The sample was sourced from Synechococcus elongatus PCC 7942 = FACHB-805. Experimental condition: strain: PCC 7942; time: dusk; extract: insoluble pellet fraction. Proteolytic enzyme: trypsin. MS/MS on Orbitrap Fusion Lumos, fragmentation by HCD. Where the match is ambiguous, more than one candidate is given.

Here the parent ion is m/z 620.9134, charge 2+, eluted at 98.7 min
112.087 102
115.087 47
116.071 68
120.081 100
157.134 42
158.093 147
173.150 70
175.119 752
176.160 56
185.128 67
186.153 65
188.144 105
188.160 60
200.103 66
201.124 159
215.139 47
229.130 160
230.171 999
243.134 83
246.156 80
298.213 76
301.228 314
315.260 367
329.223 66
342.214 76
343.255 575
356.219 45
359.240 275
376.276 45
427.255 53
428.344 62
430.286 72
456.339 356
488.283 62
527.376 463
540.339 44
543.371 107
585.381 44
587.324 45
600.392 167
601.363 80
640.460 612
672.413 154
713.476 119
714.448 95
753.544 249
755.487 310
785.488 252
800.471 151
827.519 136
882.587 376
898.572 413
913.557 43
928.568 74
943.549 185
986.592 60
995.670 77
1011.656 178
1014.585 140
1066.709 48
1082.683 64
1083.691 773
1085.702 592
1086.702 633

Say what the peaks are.
y1 175.119; y2 246.156; y3 359.240; y4 488.283; y5 601.363; y6 714.448; y7 785.488; y8 898.572; b1 343.255; b2 456.339; b3 527.376; b4 640.460; b5 753.544; b6 882.587; b7 995.670; b8 1066.709; y1-NH3 158.093; y2-NH3 229.130; y3-NH3 342.214; a1 315.260; a2 428.344; internal-LA-CO 157.134; internal-LA 185.128; internal-IE-CO 215.139; internal-IE 243.134; internal-LAL 298.213; internal-LIE 356.219; internal-ALIE 427.255; R-NH3 immonium 112.087; whole tag 230.171

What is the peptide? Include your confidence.
#1 [TMT6plex]-LLALIELAR: 99%

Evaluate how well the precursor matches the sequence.
With a calculated m/z of 620.9132, the error comes to +0.4 ppm.

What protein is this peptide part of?
Transcriptional regulator, BadM/Rrf2 family (Synpcc7942_1465, Q31N74), residues 16 to 24.

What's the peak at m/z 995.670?
It is b7 at m/z 995.670: the first 7 residues (LLALIEL), charge 1+.